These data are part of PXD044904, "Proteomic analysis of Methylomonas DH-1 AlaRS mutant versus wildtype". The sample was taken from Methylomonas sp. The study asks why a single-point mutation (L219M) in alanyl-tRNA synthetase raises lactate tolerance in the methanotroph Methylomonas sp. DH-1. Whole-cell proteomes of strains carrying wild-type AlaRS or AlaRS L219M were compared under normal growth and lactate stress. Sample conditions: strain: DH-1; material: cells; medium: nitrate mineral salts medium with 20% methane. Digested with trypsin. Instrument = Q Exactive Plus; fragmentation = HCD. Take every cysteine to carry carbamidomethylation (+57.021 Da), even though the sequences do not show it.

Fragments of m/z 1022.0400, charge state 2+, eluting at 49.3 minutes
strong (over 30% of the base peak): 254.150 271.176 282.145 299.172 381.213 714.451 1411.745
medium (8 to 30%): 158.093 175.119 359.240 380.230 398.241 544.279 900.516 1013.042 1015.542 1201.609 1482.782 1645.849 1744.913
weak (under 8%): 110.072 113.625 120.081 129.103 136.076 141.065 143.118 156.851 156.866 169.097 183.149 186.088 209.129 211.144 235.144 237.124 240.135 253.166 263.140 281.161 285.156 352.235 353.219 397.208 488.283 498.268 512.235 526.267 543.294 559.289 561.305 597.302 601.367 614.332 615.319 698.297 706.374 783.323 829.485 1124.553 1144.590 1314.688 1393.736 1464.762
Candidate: unidentified
Precursor neutral mass: 2042.065 Da